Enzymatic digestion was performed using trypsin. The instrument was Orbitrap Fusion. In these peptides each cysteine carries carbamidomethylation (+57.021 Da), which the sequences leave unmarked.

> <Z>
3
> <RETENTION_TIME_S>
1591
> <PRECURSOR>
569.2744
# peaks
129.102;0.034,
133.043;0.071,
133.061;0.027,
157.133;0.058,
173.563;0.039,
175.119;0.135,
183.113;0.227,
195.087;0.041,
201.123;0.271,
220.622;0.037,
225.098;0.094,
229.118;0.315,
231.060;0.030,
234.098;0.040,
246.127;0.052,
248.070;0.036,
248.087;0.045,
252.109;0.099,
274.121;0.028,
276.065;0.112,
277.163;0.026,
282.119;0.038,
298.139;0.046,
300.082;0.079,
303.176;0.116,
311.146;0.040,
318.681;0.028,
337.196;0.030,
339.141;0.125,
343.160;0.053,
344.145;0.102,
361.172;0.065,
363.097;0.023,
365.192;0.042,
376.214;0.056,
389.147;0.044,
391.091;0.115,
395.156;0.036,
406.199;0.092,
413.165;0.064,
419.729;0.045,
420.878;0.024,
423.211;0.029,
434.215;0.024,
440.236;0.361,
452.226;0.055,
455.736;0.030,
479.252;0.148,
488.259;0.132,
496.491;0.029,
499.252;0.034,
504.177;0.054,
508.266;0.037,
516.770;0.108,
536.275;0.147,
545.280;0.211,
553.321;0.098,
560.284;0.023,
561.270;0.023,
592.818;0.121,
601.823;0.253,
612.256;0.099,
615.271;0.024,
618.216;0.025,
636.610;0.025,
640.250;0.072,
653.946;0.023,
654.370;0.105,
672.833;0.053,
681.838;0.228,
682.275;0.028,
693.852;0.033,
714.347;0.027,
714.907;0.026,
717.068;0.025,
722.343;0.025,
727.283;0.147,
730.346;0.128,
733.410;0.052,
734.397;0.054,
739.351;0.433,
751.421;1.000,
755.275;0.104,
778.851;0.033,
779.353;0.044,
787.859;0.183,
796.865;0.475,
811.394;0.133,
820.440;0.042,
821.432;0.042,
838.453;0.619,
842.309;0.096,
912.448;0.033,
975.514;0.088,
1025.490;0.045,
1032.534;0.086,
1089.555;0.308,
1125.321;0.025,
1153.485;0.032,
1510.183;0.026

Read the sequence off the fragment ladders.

The neutral mass of the precursor (m/z 569.2744, 3+) is 1704.801 Da.

y ladder from the C-terminus, baseline water + proton = 19.018:
y1 175.119: +156.101 = R
y2 303.176: +128.057 = Q
y3 440.236: +137.060 = H
y4 553.321: +113.085 = L/I
y5 654.370: +101.049 = T
y6 751.421: +97.051 = P
y7 838.453: +87.032 = S
y8 975.514: +137.061 = H
y9 1032.534: +57.020 = G
y10 1089.555: +57.021 = G
Subtract the last y ion from the whole peptide (MH+): 616.25 = a stretch of undetermined residues

Beginning at a proton (1.007), read the b ions from the N-terminus:
b2 229.118: +228.111 = possibly D + L/I, or E + V, or M + P (order not shown)
b3 344.145: +115.027 = D
b4 504.177: +160.032 = C(+57.02)
b? 1153.485: +649.308 = a stretch of undetermined residues

Joining the ladders at b 504.177 and y 1089.555: 113.08 = L/I

Together the steps give {228.111}DCLGGHSPTLHQR, with each open stretch written as its mass. I and L are not distinguished.

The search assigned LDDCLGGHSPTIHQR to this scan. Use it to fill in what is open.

The gap of 228.111 is LD, calculated 228.111.
Calculated mass 1704.800 Da; observed 1704.801 Da.

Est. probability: 99%
Peak identities: 751.42 -> y6; 838.45 -> y7; 796.87 -> y14²⁺; 739.35 -> y13²⁺; 440.24 -> y3; 229.12 -> b2; 1089.56 -> y10; 201.12 -> a2; 601.82 -> y11²⁺; 681.84 -> y12²⁺; 545.28 -> y10²⁺; 787.86 -> y14-H2O²⁺; 479.25 -> y8-H2O²⁺; 536.28 -> y10-H2O²⁺; 175.12 -> y1; 488.26 -> y8²⁺; 730.35 -> y13-H2O²⁺; 339.14 -> internal GGHS; 592.82 -> y11-H2O²⁺; 303.18 -> y2; 391.09 -> internal DDC; 276.07 -> internal DC; 516.77 -> y9²⁺; 654.37 -> y5; 344.15 -> b3; 252.11 -> internal GGH; 553.32 -> y4; 225.10 -> internal HS; 975.51 -> y8; 1032.53 -> y9; 133.04 -> immonium C(cam); 376.21 -> y6²⁺; 504.18 -> b4; 734.40 -> y6-NH3; 672.83 -> y12-H2O²⁺; 246.13 -> internal CL-CO; 733.41 -> y6-H2O; 419.73 -> y7²⁺; 389.15 -> internal DCL; 821.43 -> y7-NH3; 820.44 -> y7-H2O; 365.19 -> internal LGGH; 195.09 -> internal GH; 282.12 -> internal GHS; 220.62 -> y3²⁺; 248.07 -> internal DC-CO; 1153.49 -> b11; 231.06 -> internal DD; 423.21 -> y3-NH3; 274.12 -> internal CL; 318.68 -> y5-H2O²⁺; 277.16 -> y4²⁺